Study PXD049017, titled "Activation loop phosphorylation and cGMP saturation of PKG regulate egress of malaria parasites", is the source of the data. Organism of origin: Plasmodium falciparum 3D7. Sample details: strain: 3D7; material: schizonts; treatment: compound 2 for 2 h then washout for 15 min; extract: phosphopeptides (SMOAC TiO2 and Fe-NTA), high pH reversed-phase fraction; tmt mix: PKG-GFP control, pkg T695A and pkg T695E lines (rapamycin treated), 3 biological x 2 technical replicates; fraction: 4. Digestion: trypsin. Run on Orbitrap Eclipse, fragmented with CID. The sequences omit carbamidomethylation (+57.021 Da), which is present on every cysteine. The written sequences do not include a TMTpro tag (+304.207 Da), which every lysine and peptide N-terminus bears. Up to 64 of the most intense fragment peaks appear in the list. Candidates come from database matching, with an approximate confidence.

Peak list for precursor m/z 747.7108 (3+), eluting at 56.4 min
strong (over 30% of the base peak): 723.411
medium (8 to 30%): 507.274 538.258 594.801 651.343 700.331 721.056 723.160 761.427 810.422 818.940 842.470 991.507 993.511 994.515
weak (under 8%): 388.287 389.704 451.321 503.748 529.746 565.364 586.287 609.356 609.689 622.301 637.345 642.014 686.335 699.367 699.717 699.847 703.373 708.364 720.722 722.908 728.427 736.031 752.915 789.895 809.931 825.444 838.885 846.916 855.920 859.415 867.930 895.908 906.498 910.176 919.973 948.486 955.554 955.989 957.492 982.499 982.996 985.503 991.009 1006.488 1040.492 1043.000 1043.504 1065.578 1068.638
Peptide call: SDDRNNS(+79.97)LINYNK
Probability correct: 99%
Precursor mass error: +1.0 ppm | Matched intensity: 39% | From protein: Uncharacterized protein (PF3D7_1016000, Q8IJN6) | Protein positions: 210-222 | Precursor neutral mass: 2240.111 Da | Residues the ladder does not order: S1-D2
Annotation:
mz,ion
818.940,y11-H3PO4++
507.274,b2
842.470,y4
700.331,b9++
594.801,b8-H3PO4++
538.258,b7-H3PO4++
651.343,b9-H3PO4++
810.422,y10++
761.427,y10-H3PO4++
622.301,b3
565.364,y2
867.930,y11++
728.427,y3
451.321,y1
1068.638,y6
955.554,y5
846.916,b12-H3PO4++
838.885,b11++
789.895,b11-H3PO4++
503.748,b6++
895.908,b12++
859.415,y11-NH3++
1006.488,b6
825.444,y4-NH3
708.364,b10-H3PO4++
389.704,b4++